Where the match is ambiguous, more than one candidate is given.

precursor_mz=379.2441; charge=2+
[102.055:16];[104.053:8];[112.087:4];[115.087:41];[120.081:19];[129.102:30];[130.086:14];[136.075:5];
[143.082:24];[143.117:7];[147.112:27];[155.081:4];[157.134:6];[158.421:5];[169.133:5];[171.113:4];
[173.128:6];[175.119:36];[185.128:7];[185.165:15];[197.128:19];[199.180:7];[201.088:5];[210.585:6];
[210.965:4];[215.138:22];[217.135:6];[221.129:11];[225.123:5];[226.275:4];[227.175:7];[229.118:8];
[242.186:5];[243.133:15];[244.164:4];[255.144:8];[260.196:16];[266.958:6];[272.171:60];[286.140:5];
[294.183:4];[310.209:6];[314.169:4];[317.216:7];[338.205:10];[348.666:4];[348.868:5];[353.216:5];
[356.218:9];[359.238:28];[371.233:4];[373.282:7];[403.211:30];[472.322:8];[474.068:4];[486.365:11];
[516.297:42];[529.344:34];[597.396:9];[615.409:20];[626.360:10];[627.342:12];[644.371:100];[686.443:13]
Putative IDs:
1) AAELLLK | 99%
Formula: C35H64N8O10
Mass error: -1.2 ppm
Matched intensity: 29%
Neutral mass: 756.474 Da
Residues whose order the peaks leave open: none
Peaks accounted for: y1 at 147.112; y2 at 260.196; y3 at 373.282; y4 at 486.365; y5 at 615.409; y6 at 686.443; b2 at 143.082; y1-H2O at 129.102; y1-NH3 at 130.086; y2-H2O at 242.186; y5-H2O at 597.396; a2 at 115.087; AEL internal at 314.169; ELL-H2O internal at 338.205; ELL internal at 356.218; imm E at 102.055
Likely interfering peptide: LDGALIR [z=2] - y1 at 175.119; b2 at 229.118; b3 at 286.140; y4 at 472.322; y5 at 529.344; y6 at 644.371

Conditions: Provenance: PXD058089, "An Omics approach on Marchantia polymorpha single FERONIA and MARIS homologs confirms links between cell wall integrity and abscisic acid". Sample species: Marchantia polymorpha. The sample: run type: fraction series; material: thallus with rhizoids; pooled conditions: Tak-1, Tak-2, Mpfer-1, Mpmri-1; extract: strong cation exchange fractionation; fraction: SCX fraction 6. Digested with trypsin. Acquisition: HCD on Q Exactive Plus.